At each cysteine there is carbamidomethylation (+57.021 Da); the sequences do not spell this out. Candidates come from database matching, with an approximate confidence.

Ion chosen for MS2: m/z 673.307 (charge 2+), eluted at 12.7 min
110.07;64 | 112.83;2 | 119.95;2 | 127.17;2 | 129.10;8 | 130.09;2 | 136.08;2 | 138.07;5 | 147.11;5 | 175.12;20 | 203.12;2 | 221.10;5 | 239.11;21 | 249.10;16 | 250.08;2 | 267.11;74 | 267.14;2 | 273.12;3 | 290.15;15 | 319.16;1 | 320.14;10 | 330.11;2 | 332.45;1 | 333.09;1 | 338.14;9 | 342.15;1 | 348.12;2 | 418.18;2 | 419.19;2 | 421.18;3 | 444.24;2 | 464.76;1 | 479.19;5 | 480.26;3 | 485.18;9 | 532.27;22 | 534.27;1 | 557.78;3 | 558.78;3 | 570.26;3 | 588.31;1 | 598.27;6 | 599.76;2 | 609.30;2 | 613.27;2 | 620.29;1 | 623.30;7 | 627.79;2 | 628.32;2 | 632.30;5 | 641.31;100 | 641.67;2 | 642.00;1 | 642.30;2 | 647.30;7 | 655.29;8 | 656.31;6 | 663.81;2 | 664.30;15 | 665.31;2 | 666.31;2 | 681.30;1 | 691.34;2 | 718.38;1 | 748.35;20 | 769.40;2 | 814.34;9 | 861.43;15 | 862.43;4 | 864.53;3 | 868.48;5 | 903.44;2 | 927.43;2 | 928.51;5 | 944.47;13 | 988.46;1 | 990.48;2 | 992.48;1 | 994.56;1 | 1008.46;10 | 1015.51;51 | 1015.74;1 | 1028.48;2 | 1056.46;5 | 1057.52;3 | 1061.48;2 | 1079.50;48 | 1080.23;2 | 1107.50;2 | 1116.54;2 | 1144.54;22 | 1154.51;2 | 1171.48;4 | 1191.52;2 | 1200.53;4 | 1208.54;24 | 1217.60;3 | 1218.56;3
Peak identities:
mz,ion
175.12,y1+ +R
290.15,y2+ +D
419.19,y3+ +E
532.27,y4+ +L
647.30,y5+ +D
748.35,y6+ +T
861.43,y7+ +I
1008.46,y8+ +M(ox)
1079.50,y9+ +A
1208.54,y10+ +E
267.11,b2+ +HE
338.14,b3+ +A
485.18,b4+ +M(ox)
598.27,b5+ +I
814.34,b7+ +TD
927.43,b8+ +L
1056.46,b9+ +E
1171.48,b10+ +D
273.12,y2-NH3+
944.47,y8-CH4SO+
1015.51,y9-CH4SO+
1061.48,y9-H2O+
1144.54,y10-CH4SO+
1191.52,y10-NH3+
249.10,b2-H2O+
320.14,b3-H2O+
421.18,b4-CH4SO+
534.27,b5-CH4SO+
681.30,b6-H2O+
1107.50,b10-CH4SO+
239.11,a2+
1028.48,a9+
641.31,precursor-CH4SO++
664.30,precursor-H2O++
330.11,internal EAM(ox)-H2O
348.12,internal EAM(ox)
110.07,immonium H
Peptide matches: {"HEAM(ox)ITDLEDR": "confident, 99%"}
Mods: oxidation on M4
Chemical formula: C54H88N16O22S
Explained intensity: 79%
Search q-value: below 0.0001
Observed mass: 1344.599 Da
Order not shown by the fragments: none

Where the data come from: Material from Scophthalmus maximus was analysed. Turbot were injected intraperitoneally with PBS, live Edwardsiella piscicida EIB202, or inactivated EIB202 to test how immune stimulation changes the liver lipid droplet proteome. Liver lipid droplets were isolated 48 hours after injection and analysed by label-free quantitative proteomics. Conditions of this sample: material: liver lipid droplets; time: 48 hours post-injection; treatment: PBS injection (control). The peptides come from proteins digested with trypsin. Instrument: Q Exactive HF (fragmentation by HCD).